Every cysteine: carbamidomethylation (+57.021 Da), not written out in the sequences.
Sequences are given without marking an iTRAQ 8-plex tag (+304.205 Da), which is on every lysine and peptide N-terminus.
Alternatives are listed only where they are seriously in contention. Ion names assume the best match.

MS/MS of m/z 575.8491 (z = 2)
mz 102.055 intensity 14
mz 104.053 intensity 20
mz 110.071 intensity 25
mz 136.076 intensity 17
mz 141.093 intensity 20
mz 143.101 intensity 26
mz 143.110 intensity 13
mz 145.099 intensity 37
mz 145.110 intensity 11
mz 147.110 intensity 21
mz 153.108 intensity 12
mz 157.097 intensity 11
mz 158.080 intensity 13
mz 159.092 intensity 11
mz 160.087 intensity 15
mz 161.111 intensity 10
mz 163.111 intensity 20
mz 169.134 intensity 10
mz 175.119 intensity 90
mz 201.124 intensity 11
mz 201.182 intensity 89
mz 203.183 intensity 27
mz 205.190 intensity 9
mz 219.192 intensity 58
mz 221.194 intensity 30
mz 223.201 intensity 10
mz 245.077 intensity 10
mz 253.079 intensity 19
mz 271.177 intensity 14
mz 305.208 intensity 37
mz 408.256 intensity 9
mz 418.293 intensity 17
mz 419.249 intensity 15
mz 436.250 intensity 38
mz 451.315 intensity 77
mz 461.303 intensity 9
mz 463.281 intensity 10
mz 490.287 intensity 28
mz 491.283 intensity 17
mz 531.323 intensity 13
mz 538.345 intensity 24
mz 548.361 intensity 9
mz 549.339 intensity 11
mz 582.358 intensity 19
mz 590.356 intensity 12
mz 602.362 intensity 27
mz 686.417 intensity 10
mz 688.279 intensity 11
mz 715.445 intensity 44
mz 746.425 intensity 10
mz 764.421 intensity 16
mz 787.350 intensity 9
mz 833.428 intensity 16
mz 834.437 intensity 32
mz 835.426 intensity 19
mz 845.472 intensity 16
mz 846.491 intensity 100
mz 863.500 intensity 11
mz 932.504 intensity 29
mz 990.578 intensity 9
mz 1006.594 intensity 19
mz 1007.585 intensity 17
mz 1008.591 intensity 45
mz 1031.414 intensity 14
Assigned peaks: 104.053: immonium M; 175.119: y1; 271.177: y2-NH3; 408.256: a1; 436.250: b1; 531.323: y5; 549.339: b2; 602.362: y6; 715.445: y7; 746.425: b5-H2O; 764.421: b5; 845.472: b6-H2O; 863.500: b6
Peptide call: MLAGSVIR (prob. 0.99)
Modifications: only the fixed ones
Molecular formula: C43[13C]7H91N14[15N]O13S
Calculated monoisotopic mass: 1149.6847 Da
Precursor error: -0.9 ppm
Matched intensity: 22%
Measured neutral mass: 1149.684 Da
Termini: one end was not made by the enzyme
Residues the ladder does not order: G4-S5

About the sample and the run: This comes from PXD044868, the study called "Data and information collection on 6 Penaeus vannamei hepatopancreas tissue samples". organism=Penaeus vannamei. Sample conditions: material: hepatopancreas; treatment: white spot syndrome virus infection; time: 12 h post infection. The protein sample was treated with trypsin for digestion. Recorded on Q Exactive HF.